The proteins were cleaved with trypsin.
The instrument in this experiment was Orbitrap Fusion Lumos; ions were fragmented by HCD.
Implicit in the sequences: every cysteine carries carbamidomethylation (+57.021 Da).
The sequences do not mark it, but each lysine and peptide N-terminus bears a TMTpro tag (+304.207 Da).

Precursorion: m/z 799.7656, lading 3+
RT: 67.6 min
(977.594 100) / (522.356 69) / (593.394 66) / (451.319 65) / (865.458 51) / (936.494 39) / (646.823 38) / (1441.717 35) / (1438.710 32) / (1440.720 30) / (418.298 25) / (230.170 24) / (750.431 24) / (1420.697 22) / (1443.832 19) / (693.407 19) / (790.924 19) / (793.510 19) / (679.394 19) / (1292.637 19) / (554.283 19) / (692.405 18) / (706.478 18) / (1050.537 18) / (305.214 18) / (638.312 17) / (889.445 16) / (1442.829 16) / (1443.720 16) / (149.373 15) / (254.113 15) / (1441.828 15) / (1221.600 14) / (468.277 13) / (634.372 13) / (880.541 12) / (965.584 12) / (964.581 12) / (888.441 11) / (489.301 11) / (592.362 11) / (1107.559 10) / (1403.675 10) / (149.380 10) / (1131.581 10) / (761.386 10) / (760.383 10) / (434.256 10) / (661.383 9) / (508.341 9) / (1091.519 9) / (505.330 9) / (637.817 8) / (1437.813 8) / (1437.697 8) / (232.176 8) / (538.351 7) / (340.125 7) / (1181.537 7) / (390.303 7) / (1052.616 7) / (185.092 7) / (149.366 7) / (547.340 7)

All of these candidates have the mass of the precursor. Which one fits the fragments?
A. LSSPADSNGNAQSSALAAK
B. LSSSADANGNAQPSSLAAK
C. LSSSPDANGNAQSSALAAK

Answer: B

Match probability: 99%
Interpreted peaks:
185.09	PS internal
305.21	tag ion
390.30	a1
418.30	b1
451.32	y1
489.30	y7^2
505.33	b2
522.36	y2
592.36	b3
593.39	y3
661.38	b4-H2O
679.39	b4
706.48	y4
750.43	b5
793.51	y5
865.46	b6
880.54	y6
936.49	b7
977.59	y7
1050.54	b8
1107.56	b9
1221.60	b10
1292.64	b11
1403.68	b12-NH3
1420.70	b12